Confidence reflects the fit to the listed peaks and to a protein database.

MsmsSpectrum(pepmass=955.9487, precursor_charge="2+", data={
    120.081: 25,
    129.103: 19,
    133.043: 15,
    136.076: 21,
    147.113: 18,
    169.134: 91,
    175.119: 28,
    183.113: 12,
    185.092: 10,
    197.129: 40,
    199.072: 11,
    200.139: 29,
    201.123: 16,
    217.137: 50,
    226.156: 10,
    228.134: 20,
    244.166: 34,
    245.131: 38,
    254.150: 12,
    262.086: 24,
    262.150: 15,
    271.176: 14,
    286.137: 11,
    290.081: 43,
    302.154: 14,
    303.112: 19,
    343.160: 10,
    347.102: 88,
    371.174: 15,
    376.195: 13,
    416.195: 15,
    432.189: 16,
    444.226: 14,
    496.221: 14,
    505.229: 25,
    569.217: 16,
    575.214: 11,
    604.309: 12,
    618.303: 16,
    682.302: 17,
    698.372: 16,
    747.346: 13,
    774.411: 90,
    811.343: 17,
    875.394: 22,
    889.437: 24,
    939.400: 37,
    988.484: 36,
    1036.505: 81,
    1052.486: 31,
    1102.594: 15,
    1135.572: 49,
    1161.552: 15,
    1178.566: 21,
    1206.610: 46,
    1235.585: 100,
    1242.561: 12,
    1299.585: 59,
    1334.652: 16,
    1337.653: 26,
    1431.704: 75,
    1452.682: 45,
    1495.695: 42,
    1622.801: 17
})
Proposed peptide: LMGNPVGW(kyn)LQELC(cam)M(ox)SR
Probability correct: 90%
Alternative assignments: nothing close
Mods: oxidation to kynurenine on W8, carbamidomethylation on C13 and oxidation on M14
Calculated monoisotopic mass: 1909.8849 Da
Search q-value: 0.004
Measured neutral mass: 1909.883 Da
Order taken from the database: L1-M2, P5-V6, C13-M14
Fragment annotation:
imm(C(cam)) 133.043
y1 175.119
a2 217.137
b2 245.131
int PVG 254.150
y2 262.150
b3 302.154
int MGN 303.112
b4 416.195
int PVGW(kyn) 444.226
b5-NH3 496.221
y4 569.217
y5-CH4SO 618.303
y5 682.302
y6-CH4SO 747.346
y6 811.343
y7 939.400
y8-CH4SO 988.484
y8 1052.486
y9-CH4SO 1178.566
y10-CH4SO 1235.585
y9 1242.561
y10 1299.585
y11-CH4SO 1334.652
y12-CH4SO 1431.704
y12 1495.695

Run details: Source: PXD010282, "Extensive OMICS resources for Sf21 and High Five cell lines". Organisms in this study: Spodoptera frugiperda and Trichoplusia ni. The sample: strain: Sf21; material: cells; extract: tryptic peptides, high pH reversed-phase prefractionated; method: MaxQuant Andromeda peak list, HCD FTMS. The protease here was trypsin. Peaks come from MaxQuant's processed lists, in which most multiply charged fragments are given as 1+.